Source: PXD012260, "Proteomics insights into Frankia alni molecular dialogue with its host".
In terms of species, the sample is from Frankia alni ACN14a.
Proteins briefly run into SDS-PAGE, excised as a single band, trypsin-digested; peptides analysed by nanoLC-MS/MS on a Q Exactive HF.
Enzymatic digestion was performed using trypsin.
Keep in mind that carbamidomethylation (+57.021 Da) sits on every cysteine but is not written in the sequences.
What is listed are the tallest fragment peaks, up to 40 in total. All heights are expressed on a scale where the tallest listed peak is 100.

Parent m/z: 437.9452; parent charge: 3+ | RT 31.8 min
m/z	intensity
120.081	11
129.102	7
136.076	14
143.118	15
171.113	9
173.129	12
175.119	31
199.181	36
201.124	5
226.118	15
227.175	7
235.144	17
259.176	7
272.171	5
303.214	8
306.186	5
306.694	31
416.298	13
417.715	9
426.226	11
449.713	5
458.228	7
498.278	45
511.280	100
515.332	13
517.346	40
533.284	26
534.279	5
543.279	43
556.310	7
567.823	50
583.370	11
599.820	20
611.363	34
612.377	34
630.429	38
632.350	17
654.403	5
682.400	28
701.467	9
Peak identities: 175.119 = y1, 303.214 = y2, 416.298 = y3, 517.346 = y4, 259.176 = y4^2, 630.429 = y5, 701.467 = y6, 498.278 = b4, 611.363 = b5, 306.186 = b5^2, 682.400 = b6, 583.370 = a5, 654.403 = a6
Possible sequences:
* NRLNLALTLKR	confident, 99%
Molecular formula: C57H106N20O15 | Calculated mass: 1310.8147 Da | Error: -0.7 ppm | Share of listed intensity explained: 34% | Protein match: Energy-dependent translational throttle protein EttA (ettA, Q0RPN7) | Location: 451-461 | Precursor neutral mass: 1310.814 Da